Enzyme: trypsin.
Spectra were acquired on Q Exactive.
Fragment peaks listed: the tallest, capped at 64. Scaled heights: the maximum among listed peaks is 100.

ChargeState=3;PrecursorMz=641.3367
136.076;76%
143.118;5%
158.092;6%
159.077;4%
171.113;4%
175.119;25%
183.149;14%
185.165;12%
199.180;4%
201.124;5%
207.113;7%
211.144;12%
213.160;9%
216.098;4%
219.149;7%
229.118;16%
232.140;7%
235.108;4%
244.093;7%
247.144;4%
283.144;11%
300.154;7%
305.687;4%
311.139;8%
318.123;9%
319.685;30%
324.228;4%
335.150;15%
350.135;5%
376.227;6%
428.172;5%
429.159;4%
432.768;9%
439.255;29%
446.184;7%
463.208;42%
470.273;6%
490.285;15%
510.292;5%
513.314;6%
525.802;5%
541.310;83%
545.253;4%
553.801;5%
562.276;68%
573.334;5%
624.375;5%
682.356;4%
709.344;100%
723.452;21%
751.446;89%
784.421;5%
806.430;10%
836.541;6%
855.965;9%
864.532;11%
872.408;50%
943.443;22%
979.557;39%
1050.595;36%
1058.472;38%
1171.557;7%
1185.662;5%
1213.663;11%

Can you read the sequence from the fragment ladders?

The precursor at m/z 641.3367 with charge 3+ has a neutral mass of 1920.988 Da.

y ladder, read from the C-terminal end, beginning with water plus a proton (19.018):
y1 175.119: +156.101 = R
y2 335.150: +160.031 = C(+57.02)
y3 463.208: +128.058 = Q
y4 562.276: +99.068 = V
y5 709.344: +147.068 = F
y6 872.408: +163.064 = Y
y7 943.443: +71.035 = A
y8 1058.472: +115.029 = D
y9 1171.557: +113.085 = L/I
The gap from the last y ion to the whole peptide (MH+) is 750.44, which corresponds to an unread stretch

Series: b; read from: N-terminus; start: a proton (1.007):
b? 470.273: +469.266 = an unread stretch
b? 541.310: +71.037 = A
b? 751.446: +210.136 = tentatively L/I + P, order unknown
b? 864.532: +113.086 = L/I
b? 979.557: +115.025 = D
b? 1050.595: +71.038 = A
b? 1213.663: +163.068 = Y

What the steps support is (469.266 Da)A(210.136 Da)LDAYFVQC(+57.02)R; they leave the rest open. L is written for L/I.

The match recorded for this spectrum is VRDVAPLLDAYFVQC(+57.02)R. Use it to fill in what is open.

469.266 = VRDV (calculated 469.265)
210.136 = PL (calculated 210.137)
Calculated mass 1920.988 Da; observed 1920.988 Da.

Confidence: 99%
Peak identities: {"136.08": "Imm-Y", "143.12": "int VA-CO", "158.09": "y1-NH3+", "171.11": "int VA", "175.12": "y1+", "183.15": "int PL-CO", "201.12": "int LD-CO", "207.11": "int AY-CO", "211.14": "int PL", "219.15": "int FV-CO", "229.12": "int LD", "235.11": "int AY", "247.14": "int FV", "283.14": "int YF-CO", "300.15": "int LDA", "311.14": "int YF", "318.12": "y2-NH3+", "319.69": "b6++", "324.23": "int PLL", "335.15": "y2+", "350.14": "int DAY", "376.23": "b7++", "432.77": "b8++", "439.26": "int PLLD", "446.18": "y3-NH3+", "463.21": "y3+", "470.27": "b4+", "490.29": "b9++", "510.29": "int PLLDA", "513.31": "a5+", "525.80": "b10++", "541.31": "b5+", "545.25": "y4-NH3+", "562.28": "y4+", "709.34": "y5+", "723.45": "a7+", "751.45": "b7+", "864.53": "b8+", "872.41": "y6+", "943.44": "y7+", "979.56": "b9+", "1050.60": "b10+", "1058.47": "y8+", "1171.56": "y9+", "1185.66": "a11+", "1213.66": "b11+"}